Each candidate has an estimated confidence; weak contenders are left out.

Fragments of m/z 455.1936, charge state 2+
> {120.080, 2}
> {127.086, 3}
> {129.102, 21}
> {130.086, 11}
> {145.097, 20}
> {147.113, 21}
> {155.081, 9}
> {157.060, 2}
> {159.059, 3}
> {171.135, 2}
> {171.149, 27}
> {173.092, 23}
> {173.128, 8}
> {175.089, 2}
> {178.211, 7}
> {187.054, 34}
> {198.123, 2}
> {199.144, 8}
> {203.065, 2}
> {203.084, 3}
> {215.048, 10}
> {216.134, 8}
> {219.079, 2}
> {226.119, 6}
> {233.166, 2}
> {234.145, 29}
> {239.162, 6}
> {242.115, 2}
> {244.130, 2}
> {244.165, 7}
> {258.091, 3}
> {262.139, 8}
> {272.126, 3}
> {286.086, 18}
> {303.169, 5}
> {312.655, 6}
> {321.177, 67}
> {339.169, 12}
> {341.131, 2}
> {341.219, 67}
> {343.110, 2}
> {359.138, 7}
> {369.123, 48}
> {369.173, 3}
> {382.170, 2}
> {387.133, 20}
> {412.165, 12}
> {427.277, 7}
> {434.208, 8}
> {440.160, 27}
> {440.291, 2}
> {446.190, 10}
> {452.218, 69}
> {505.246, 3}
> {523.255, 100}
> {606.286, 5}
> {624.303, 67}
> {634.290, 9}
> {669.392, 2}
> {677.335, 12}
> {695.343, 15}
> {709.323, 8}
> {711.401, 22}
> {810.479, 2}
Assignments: y1-18 = 129.10; y1-17 = 130.09; int(AT-28) = 145.10; y1 = 147.11; int(AT-18) = 155.08; int(AT) = 173.09; int(AM-28) = 175.09; a2 = 187.05; int(AM) = 203.08; b2 = 215.05; y2-18 = 216.13; int(MS) = 219.08; int(AAT-18) = 226.12; y2 = 234.15; int(AAT) = 244.13; a3 = 258.09; b3 = 286.09; y3-18 = 303.17; y6^2 = 312.66; y3 = 321.18; y7-18^2 = 339.17; a4 = 359.14; b4-18 = 369.12; b4 = 387.13; y4-18 = 434.21; b5-18 = 440.16; parent-18^2 = 446.19; y4 = 452.22; y5-18 = 505.25; y5 = 523.26; y6-18 = 606.29; y6 = 624.30; y7-18 = 677.34; y7 = 695.34
Putative IDs:
  C[+39.9949]AATAMSSK: 75%
  something unlisted: 25%
Neutral mass: 908.373 Da

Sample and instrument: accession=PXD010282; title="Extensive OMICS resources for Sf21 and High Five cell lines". Species in the dataset: Spodoptera frugiperda and Trichoplusia ni. Experimental condition: strain: High Five; material: cells; extract: tryptic peptides, high pH reversed-phase prefractionated; method: MaxQuant Andromeda peak list, HCD FTMS. The proteins had been digested by trypsin. Fragments with a clear isotope pattern were recalculated as singly charged ions.